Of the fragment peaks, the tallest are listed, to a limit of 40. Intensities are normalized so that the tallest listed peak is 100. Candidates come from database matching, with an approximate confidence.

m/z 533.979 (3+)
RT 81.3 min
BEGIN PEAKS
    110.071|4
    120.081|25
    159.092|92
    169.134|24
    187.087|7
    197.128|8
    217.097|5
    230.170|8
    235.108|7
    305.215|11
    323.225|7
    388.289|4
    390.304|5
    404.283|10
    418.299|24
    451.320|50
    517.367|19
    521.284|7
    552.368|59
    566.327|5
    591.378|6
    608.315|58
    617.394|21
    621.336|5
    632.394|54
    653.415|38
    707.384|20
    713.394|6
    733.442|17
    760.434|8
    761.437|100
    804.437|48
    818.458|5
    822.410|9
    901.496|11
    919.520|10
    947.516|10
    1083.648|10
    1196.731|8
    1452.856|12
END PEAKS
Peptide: [TMTpro]-LVDEWTTK[TMTpro] (prob. 99%)
Mods: a TMTpro tag on the N-terminus and a TMTpro tag on K8; Chemical formula: C61[13C]14H120N12[15N]4O21; Explained intensity: 58%; Bond coverage: 7 of 7; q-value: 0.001; Measured neutral mass: 1598.915 Da; Residues whose order the peaks leave open: none
Ion assignments: immonium W at 159.092, intact tag at 305.215, a1 at 390.304, b1 at 418.299, y1 at 451.320, b2 at 517.367, y2 at 552.368, b3 at 632.394, y3 at 653.415, a4 at 733.442, b4 at 761.437, a5 at 919.520, b5 at 947.516

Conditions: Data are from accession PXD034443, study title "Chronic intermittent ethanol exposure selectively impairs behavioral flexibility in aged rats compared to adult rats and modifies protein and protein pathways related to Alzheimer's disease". The sample was sourced from Rattus norvegicus. Sample details: material: hippocampus; time: young adult (8 weeks old at start); tmt mix: ethanol gavage and water gavage rats; fraction: 5. Protease used: trypsin. Tandem mass spectra were obtained on Q Exactive HF.